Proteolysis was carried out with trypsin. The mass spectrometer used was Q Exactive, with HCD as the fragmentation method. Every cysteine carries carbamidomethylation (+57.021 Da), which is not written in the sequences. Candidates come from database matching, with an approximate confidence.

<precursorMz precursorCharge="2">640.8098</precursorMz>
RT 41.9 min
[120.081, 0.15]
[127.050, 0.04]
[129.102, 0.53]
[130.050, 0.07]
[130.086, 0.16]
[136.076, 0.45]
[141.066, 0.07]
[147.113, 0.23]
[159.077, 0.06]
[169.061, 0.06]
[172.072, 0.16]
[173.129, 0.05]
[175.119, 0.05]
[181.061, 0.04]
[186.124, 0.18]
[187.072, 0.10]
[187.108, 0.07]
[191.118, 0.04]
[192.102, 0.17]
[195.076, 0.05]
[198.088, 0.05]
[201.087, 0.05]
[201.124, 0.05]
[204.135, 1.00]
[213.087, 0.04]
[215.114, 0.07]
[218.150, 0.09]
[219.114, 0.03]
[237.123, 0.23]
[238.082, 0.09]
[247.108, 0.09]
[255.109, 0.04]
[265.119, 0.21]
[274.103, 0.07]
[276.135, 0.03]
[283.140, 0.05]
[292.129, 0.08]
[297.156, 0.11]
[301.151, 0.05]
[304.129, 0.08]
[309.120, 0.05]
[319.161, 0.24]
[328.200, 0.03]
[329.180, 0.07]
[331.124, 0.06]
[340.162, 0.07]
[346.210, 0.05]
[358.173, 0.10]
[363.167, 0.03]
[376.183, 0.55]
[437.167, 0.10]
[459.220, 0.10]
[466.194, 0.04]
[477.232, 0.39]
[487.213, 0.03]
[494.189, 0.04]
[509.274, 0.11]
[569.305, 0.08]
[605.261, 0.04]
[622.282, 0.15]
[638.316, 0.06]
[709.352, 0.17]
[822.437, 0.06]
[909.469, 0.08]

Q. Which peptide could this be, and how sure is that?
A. {"EGGGASLAEYQAK": "very high, 99%"}

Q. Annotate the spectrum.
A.
y1-H2O	129.102
y1-NH3	130.086
imm. Y	136.076
y1	147.113
a2	159.077
b2-H2O	169.061
int. GGG	172.072
b2	187.072
y2-NH3	201.124
y2	218.150
y3-H2O	328.200
y3-NH3	329.180
y3	346.210
int. YQA	363.167
int. LAEY	477.232
y4	509.274
y5	638.316
y6	709.352
y7	822.437
y8	909.469

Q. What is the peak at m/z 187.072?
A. It is b2 at m/z 187.072: the first 2 residues (EG), charge 1+.

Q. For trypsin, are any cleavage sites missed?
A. Missed cleavages: none.

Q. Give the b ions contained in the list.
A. b2.

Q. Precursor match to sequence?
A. Theoretical m/z 640.8095; mass error +0.5 ppm.